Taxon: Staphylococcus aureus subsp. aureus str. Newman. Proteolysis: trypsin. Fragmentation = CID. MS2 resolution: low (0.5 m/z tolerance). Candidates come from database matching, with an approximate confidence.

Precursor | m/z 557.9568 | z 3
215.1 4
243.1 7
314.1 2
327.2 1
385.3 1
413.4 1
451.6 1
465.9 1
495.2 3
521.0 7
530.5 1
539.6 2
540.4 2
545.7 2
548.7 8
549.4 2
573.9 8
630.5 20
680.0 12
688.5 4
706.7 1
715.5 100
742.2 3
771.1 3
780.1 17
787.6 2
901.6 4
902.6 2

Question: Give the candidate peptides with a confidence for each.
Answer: IEAVLSEAERSPNEK
How sure: 0.99

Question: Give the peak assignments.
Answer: a2+ 215.1; b2+ 243.1; b3+ 314.1; y10++ 573.9; y11++ 630.5; y12++ 680.0; y13++ 715.5; b7+ 742.2; y14-H2O++ 771.1; y14++ 780.1

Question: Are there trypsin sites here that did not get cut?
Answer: Yes, 1; the enzyme did not cut after R10.

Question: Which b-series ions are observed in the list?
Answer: b2, b3 and b7.